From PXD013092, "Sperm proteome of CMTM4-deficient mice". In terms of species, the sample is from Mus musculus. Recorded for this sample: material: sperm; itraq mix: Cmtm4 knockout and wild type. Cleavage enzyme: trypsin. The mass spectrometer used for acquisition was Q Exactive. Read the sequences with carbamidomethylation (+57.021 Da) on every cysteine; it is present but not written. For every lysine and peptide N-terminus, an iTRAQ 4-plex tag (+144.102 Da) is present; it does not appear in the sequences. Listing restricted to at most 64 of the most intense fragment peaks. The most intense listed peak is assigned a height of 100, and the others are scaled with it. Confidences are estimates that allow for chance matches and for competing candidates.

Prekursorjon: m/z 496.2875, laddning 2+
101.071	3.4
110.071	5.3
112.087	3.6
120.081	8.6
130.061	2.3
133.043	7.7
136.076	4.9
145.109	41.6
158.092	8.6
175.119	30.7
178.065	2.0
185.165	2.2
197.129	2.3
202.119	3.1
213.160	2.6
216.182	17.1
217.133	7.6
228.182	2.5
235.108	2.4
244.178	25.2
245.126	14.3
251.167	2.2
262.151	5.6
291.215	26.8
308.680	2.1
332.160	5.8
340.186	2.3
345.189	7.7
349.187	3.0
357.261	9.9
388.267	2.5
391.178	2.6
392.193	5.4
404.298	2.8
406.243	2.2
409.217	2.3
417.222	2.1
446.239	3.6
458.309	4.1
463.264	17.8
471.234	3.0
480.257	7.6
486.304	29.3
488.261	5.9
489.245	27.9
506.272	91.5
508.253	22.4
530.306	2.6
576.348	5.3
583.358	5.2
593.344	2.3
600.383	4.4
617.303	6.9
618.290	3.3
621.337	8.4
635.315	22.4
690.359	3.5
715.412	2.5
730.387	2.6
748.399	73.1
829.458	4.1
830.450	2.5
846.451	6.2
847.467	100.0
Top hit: VIEPFSR (confidence 0.99)
Formula: C43[13C]3H74N11[15N]O12 | Error: -1.6 ppm | Intensity explained: 61% | Bond coverage: 6 of 6 | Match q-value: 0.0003 | Measured neutral mass: 990.560 Da
Assigned peaks: 112.087 is Imm-R-17, 120.081 is Imm-F, 145.109 is tag ion, 158.092 is y1-17, 175.119 is y1, 216.182 is a1, 235.108 is FS internal, 244.178 is b1, 245.126 is y2-17, 262.151 is y2, 332.160 is PFS internal, 340.186 is IEP internal, 357.261 is b2, 392.193 is y3-17, 409.217 is y3, 458.309 is a3, 486.304 is b3, 488.261 is y4-18, 489.245 is y4-17, 506.272 is y4, 583.358 is b4, 617.303 is y5-18, 618.290 is y5-17, 635.315 is y5, 730.387 is y6-18, 748.399 is y6